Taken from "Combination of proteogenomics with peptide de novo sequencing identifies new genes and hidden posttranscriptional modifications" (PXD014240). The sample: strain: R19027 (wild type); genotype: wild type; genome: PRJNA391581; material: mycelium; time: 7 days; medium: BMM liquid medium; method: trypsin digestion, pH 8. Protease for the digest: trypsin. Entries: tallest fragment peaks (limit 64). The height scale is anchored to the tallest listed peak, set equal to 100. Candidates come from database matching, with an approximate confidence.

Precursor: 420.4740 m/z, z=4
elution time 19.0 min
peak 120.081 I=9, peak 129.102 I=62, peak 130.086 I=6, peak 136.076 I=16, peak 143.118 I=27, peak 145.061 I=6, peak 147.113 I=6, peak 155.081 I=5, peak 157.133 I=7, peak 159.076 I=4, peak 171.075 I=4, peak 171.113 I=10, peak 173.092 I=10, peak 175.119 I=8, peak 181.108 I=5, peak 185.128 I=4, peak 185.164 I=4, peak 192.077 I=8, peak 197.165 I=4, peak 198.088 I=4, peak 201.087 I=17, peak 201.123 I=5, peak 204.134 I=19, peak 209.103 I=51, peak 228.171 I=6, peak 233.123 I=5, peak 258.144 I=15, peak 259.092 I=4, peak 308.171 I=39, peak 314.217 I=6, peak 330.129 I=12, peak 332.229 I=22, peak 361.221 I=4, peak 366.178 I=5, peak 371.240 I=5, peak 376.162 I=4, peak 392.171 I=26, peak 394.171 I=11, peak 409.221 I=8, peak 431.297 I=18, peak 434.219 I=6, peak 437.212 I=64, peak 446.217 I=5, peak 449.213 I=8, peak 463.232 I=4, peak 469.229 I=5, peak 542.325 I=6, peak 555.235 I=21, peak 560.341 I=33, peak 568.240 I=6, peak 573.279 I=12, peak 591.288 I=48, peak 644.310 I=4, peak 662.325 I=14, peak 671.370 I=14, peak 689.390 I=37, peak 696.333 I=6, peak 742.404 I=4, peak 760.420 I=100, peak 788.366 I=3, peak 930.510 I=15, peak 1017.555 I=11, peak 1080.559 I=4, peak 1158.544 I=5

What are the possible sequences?
AHVEPGASGLAEEVKGK - 99%

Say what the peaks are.
129.102 [y1-18], 130.086 [y1-17], 143.118 [int. GL-28], 145.061 [int. SG], 147.113 [y1], 155.081 [int. PG], 157.133 [int. LA-28], 159.076 [int. AS], 171.113 [int. GL], 173.092 [int. AE-28], 181.108 [a2], 185.128 [int. LA], 201.087 [int. AE], 204.134 [y2], 209.103 [b2], 228.171 [int. VK], 258.144 [int. SGL], 259.092 [int. EE], 308.171 [b3], 314.217 [y3-18], 330.129 [int. AEE], 332.229 [y3], 366.178 [b8-18^2+], 409.221 [a4], 431.297 [y4], 437.212 [b4], 463.232 [int. HVEP], 542.325 [y5-18], 560.341 [y5], 573.279 [b6-18], 591.288 [b6], 644.310 [b7-18], 662.325 [b7], 671.370 [y6-18], 742.404 [y7-18], 760.420 [y7], 788.366 [b9-18], 1017.555 [y10]

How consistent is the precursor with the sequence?
Error -1.0 ppm vs. calculated m/z 420.4744.

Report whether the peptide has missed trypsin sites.
The missed-cleavage count is 1, with no cut after K15.